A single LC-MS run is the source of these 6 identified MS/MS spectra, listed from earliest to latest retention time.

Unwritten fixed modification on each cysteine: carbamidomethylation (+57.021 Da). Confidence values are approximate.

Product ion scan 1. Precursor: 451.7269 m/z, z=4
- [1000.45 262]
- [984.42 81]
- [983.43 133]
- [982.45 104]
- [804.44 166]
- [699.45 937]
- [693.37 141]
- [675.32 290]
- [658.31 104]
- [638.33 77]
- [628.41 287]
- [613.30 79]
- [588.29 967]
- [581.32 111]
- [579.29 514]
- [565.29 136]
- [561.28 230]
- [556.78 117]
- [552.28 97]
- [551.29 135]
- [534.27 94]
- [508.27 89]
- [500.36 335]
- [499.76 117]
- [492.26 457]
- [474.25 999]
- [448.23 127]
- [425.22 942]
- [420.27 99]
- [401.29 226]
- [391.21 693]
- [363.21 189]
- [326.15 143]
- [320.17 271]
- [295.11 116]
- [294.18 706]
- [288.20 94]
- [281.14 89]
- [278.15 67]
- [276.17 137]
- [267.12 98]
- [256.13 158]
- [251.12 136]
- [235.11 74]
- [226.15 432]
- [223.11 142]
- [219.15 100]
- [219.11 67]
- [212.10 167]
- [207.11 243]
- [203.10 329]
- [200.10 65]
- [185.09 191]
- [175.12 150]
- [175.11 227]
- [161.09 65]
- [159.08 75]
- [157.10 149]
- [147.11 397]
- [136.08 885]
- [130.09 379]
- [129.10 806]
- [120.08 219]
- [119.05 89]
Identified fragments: 147.11 y(1) +K | 294.18 y(2) +F | 425.22 y(3) +M | 588.29 y(4) +Y | 675.32 y(5) +S | 1000.45 y(8) +PNN | 613.30 y(10)²⁺ +PK | 804.44 b(7) | 565.29 b(10)²⁺ +PNN | 129.10 y(1)-H2O | 130.09 y(1)-NH3 | 276.17 y(2)-H2O | 982.45 y(8)-H2O | 983.43 y(8)-NH3 | 159.08 b(2)-NH3²⁺ | 499.76 b(9)-NH3²⁺ | 556.78 b(10)-NH3²⁺ | 326.15 int(PNN) | 551.29 int(PKPNN) | 638.33 int(PKPNNS) | 120.08 imm F | 136.08 imm Y
Match: [Acetyl]-KYASSPKPNNSYMFK
Reliability: 90%
Next best: -
Calculated mass: 1802.8662 Da
Order not shown by the fragments: K1-S5, P6-K7, P8-N10

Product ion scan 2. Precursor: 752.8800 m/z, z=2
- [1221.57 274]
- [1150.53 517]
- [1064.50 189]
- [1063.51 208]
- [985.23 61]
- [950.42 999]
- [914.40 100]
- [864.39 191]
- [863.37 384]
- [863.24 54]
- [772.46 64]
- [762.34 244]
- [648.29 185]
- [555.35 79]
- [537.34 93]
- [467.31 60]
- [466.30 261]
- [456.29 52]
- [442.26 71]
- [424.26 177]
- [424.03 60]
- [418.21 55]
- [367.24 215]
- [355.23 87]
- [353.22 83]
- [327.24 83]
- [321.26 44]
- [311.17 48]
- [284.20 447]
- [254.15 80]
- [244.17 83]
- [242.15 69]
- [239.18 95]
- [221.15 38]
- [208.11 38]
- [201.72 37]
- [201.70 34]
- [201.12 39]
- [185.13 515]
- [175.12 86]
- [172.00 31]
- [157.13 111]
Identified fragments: 175.12 y(1) +R | 418.21 y(3) +QD | 648.29 y(5) +TE | 762.34 y(6) +N | 950.42 y(8) +ST | 1063.51 y(9) +L | 1150.53 y(10) +S | 1221.57 y(11) +A | 185.13 b(2) +IA | 284.20 b(3) +V | 355.23 b(4) +A | 442.26 b(5) +S | 555.35 b(6) +L | 424.26 b(5)-H2O | 537.34 b(6)-H2O | 157.13 a(2) | 327.24 a(4) | 201.12 int(SL) | 242.15 int(AVA)
Match: IAVASLSTNTEQDR
Reliability: 90%
Next best: -
Calculated mass: 1503.7529 Da
Order not shown by the fragments: I1-A2, S7-T8, T10-E11, Q12-D13

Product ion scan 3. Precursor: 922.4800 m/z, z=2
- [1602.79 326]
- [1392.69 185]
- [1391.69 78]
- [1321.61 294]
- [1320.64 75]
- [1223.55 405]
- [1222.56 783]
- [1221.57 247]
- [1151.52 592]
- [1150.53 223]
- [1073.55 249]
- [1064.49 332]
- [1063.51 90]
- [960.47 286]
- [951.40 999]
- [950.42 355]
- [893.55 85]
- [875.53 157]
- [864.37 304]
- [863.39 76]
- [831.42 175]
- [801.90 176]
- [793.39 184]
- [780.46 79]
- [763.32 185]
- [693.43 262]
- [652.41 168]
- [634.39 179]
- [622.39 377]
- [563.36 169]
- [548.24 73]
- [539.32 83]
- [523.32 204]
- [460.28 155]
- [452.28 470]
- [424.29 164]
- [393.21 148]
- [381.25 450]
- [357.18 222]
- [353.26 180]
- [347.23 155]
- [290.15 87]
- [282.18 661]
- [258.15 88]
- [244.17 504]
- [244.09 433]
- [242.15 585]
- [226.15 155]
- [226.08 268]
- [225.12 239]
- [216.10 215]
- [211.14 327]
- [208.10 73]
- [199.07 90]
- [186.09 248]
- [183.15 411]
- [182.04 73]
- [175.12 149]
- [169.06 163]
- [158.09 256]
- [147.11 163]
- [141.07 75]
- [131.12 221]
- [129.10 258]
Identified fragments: 175.12 y(1) +R | 290.15 y(2) +D | 548.24 y(4) +EQ[Deamidated] | 763.32 y(6) +NT | 864.37 y(7) +T | 951.40 y(8) +S | 1064.49 y(9) +L | 1151.52 y(10) +S | 1222.56 y(11) +A | 1321.61 y(12) +V | 1602.79 y(15) +PIA | 801.90 y(15)²⁺ | 242.15 b(2) +LQ | 452.28 b(4) +PI | 523.32 b(5) +A | 622.39 b(6) +V | 693.43 b(7) +A | 780.46 b(8) +S | 893.55 b(9) +L | 158.09 y(1)-NH3 | 793.39 y(15)-NH3²⁺ | 225.12 b(2)-NH3 | 875.53 b(9)-H2O | 424.29 a(4) | 183.15 int(PI-CO) | 211.14 int(PI) | 216.10 int(TN) | 258.15 int(VAS) | 282.18 int(PIA) | 381.25 int(PIAV)
Match: LQPIAVASLSTNTEQ[Deamidated]DR
Reliability: 85%
Next best: LQPIAVASLSTN[Deamidated]TEQDR (5%)
Calculated mass: 1842.9323 Da
Order not shown by the fragments: L1-Q2, P3-I4, N12-T13, E14-Q15

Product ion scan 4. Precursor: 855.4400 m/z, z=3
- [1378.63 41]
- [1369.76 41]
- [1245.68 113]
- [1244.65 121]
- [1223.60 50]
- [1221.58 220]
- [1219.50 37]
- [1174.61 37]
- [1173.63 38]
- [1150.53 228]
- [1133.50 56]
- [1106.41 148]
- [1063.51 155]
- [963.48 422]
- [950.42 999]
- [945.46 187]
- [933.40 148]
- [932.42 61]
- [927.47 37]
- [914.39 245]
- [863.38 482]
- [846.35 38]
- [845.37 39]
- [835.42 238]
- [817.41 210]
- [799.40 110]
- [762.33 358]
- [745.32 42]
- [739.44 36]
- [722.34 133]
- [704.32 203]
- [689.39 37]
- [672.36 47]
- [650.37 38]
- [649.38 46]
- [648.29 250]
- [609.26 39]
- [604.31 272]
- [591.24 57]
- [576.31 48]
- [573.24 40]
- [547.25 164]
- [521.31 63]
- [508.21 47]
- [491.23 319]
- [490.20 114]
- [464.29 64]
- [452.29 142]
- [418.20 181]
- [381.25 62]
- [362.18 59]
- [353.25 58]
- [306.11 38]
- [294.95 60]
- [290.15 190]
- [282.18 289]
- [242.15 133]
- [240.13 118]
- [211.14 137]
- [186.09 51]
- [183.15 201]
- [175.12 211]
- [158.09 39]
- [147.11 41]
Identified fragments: 175.12 y(1) +R | 290.15 y(2) +D | 418.20 y(3) +Q | 547.25 y(4) +E | 648.29 y(5) +T | 762.33 y(6) +N | 863.38 y(7) +T | 950.42 y(8) +S | 1063.51 y(9) +L | 1150.53 y(10) +S | 1221.58 y(11) +A | 306.11 b(3) +TGM[Oxidation] | 508.21 b(5) +TT | 609.26 b(6) +T | 722.34 b(7) +L | 835.42 b(8) +L | 963.48 b(9) +Q | 1173.63 b(11) +PI | 1244.65 b(12) +A | 158.09 y(1)-NH3 | 745.32 y(6)-NH3 | 845.37 y(7)-H2O | 846.35 y(7)-NH3 | 932.42 y(8)-H2O | 933.40 y(8)-NH3 | 1133.50 y(10)-NH3 | 1223.60 y(23)-NH3²⁺ | 490.20 b(5)-H2O | 591.24 b(6)-H2O | 704.32 b(7)-H2O | 817.41 b(8)-H2O | 945.46 b(9)-H2O | 183.15 int(PI-CO) | 211.14 int(PI) | 242.15 int(LQ) | 282.18 int(PIA) | 381.25 int(PIAV) | 452.29 int(LLQP)
Match: TGM[Oxidation]TTTLLQPIAVASLSTNTEQDR
Reliability: 90%
Next best: -
Calculated mass: 2563.2799 Da
Order not shown by the fragments: T1-M3, P10-I11

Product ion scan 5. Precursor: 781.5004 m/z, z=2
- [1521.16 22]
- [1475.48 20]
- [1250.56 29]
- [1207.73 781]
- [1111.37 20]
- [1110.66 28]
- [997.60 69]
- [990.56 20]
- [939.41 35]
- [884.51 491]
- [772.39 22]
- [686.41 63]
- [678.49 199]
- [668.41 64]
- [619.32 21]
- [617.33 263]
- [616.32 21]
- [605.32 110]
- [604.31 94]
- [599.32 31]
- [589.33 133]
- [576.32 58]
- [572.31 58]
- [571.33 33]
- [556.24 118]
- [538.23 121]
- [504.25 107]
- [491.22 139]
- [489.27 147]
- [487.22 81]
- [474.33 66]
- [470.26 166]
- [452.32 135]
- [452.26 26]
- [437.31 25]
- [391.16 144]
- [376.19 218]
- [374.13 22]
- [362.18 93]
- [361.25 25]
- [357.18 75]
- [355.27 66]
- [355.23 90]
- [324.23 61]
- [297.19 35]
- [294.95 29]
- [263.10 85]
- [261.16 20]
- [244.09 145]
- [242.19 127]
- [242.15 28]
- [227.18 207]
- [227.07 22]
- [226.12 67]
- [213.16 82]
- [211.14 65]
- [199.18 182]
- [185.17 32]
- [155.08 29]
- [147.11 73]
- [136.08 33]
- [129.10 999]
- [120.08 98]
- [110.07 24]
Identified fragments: 147.11 y(1) +K | 361.25 y(3) +TL | 474.33 y(4) +L | 686.41 y(6) +PD | 884.51 y(8) +PT | 997.60 y(9) +L | 1207.73 y(11) +PL | 668.41 y(12)²⁺ +K | 227.18 b(2) +IL | 355.27 b(3) +K | 452.32 b(4) +P | 678.49 b(6) +LL | 129.10 y(1)-H2O | 242.19 y(2)-H2O | 199.18 a(2) | 324.23 int(PLL)
Match: ILKPLLPTPDLTLK
Reliability: 99%
Next best: -
Calculated mass: 1560.9855 Da
Order not shown by the fragments: P7-T8, P9-D10, T12-L13

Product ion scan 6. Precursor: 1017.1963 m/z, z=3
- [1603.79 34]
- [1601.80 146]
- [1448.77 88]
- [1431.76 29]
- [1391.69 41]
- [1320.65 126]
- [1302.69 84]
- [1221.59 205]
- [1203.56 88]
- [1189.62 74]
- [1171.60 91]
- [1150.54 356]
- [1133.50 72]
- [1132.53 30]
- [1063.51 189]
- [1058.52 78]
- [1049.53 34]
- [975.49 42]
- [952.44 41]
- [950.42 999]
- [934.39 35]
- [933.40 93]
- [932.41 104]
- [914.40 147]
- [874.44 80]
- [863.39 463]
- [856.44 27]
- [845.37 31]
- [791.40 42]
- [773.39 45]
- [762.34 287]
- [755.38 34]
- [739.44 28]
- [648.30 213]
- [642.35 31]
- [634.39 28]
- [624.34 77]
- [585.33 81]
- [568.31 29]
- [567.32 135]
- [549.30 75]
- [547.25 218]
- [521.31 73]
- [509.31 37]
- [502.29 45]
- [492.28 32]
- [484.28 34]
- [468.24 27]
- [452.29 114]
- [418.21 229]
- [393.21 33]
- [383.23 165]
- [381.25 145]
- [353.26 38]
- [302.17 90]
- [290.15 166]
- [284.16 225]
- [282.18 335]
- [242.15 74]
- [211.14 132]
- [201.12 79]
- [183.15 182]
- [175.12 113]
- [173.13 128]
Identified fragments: 175.12 y(1) +R | 290.15 y(2) +D | 418.21 y(3) +Q | 547.25 y(4) +E | 648.30 y(5) +T | 762.34 y(6) +N | 863.39 y(7) +T | 950.42 y(8) +S | 1063.51 y(9) +L | 1150.54 y(10) +S | 1320.65 y(12) +VA | 1391.69 y(13) +A | 201.12 b(2) +SL | 302.17 b(3) +T | 502.29 b(5) +VT | 791.40 b(8) +TGM | 1448.77 b(14) | 932.41 y(8)-H2O | 1132.53 y(10)-H2O | 1133.50 y(10)-NH3 | 1203.56 y(11)-H2O | 856.44 y(16)-H2O²⁺ | 284.16 b(3)-H2O | 383.23 b(4)-H2O | 484.28 b(5)-H2O | 585.33 b(6)-H2O | 642.35 b(7)-H2O | 773.39 b(8)-H2O | 874.44 b(9)-H2O | 975.49 b(10)-H2O | 1189.62 b(12)-H2O | 1302.69 b(13)-H2O | 173.13 a(2) | 183.15 int(PI-CO) | 211.14 int(PI) | 242.15 int(LQ) | 282.18 int(PIA) | 381.25 int(PIAV) | 452.29 int(LLQP)
Match: SLTVTTGMTTTLLQPIAVASLSTNTEQDR
Reliability: 99%
Next best: -
Calculated mass: 3048.5649 Da
Order not shown by the fragments: S1-L2, V4-T5, T6-M8, T9-Q14, P15-I16, V18-A19

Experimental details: The sample comes from Homo sapiens. Spectra were acquired by HCD fragmentation.